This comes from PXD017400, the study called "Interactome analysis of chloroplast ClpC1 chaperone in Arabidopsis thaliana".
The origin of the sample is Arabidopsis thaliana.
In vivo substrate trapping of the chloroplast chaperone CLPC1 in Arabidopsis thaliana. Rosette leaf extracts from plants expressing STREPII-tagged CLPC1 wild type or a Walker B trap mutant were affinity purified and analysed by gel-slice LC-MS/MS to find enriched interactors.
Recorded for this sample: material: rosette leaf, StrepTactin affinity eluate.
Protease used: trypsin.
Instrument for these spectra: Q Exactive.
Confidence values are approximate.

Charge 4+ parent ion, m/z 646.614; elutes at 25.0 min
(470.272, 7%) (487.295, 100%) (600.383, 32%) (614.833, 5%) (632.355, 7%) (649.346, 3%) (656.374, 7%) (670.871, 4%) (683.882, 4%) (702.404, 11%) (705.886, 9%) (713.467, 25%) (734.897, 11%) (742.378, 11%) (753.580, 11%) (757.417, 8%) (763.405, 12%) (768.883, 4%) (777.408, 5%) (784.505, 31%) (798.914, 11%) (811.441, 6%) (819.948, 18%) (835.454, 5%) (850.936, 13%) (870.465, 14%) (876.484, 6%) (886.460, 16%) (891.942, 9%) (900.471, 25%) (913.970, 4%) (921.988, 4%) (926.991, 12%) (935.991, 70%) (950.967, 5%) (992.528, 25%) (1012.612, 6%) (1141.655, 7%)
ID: MTLDFHTNKKILEEVAIIPSKR (prob. 0.90)
Modifications: none | Bond coverage: 7 of 21
Assigned peaks: [(470.272, "y4-NH3"), (487.295, "y4"), (600.383, "y5"), (713.467, "y6"), (777.408, "b13-H2O++"), (784.505, "y7"), (850.936, "b14++"), (900.471, "b15++"), (926.991, "b16-H2O++"), (935.991, "b16++"), (992.528, "b17++"), (1012.612, "y9"), (1141.655, "y10")]